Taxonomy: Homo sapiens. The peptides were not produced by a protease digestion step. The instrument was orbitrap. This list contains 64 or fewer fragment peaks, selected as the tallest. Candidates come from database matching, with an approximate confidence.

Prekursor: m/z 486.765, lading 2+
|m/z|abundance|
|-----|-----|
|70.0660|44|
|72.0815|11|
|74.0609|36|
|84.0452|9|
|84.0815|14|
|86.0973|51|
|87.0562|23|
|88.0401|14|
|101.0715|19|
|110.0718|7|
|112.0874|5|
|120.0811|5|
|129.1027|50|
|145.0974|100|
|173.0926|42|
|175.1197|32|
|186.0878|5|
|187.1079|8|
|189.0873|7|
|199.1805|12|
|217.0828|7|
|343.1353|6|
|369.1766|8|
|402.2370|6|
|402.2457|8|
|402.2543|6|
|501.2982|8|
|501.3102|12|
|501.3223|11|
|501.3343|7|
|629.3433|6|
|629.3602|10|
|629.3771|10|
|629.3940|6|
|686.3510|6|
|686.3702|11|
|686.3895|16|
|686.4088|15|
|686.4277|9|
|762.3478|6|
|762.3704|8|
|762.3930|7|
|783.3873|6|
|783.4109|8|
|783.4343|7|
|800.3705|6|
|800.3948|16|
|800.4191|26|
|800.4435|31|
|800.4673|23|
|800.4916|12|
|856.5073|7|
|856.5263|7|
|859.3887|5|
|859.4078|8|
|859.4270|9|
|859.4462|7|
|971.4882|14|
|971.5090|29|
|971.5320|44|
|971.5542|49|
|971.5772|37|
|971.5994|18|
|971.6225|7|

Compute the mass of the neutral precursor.
It comes to 971.515 Da, via (m/z − 1.00728) × 2.

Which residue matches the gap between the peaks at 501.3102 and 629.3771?
A residue mass of 128.0586, that of glutamine (Q), matches the observed gap of 128.0669.

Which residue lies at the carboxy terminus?
That is arginine (R).

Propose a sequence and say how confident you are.
#1 TANGQVNLR, 0.99

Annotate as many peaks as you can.
Imm-V = 72.0815, a1 = 74.0609, Imm-Q-NH3 = 84.0452, Imm-L/I = 86.0973, Imm-N = 87.0562, Imm-Q = 101.0715, Imm-R-NH3 = 112.0874, a2 = 145.0974, b2 = 173.0926, y1 = 175.1197, y3 = 402.2457, y4 = 501.3102, y5 = 629.3771, y6 = 686.3895, y7-NH3 = 783.4109, y7 = 800.4435

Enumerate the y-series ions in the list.
y1, y3, y4, y5, y6 and y7.

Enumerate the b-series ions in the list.
b2.

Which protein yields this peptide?
Zinc finger protein 148 (ZNF148, Q9UQR1), residues 750 to 758.